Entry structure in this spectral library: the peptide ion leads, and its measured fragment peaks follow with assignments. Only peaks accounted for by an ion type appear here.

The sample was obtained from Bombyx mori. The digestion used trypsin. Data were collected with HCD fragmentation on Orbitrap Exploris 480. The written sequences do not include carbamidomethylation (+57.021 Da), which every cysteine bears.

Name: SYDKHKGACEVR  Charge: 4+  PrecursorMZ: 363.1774
(158.093 24%) y1-NH3
(175.119 91%) y1
(223.108 100%) a2
(274.187 88%) y2
(403.232 27%) y3
(410.214 41%) y7^2
(478.740 31%) y8^2
(691.322 41%) y6
(819.416 19%) y7
ID confidence: 0.99

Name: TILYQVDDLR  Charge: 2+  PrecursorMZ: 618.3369
(136.076 80%) Imm-Y
(175.119 24%) y1
(187.144 100%) a2
(215.139 51%) b2
(288.203 39%) y2
(328.222 9%) b3
(343.162 11%) internal QVD
(391.199 19%) internal YQV
(745.386 26%) y6
(908.450 41%) y7
(1021.533 48%) y8
ID confidence: 0.99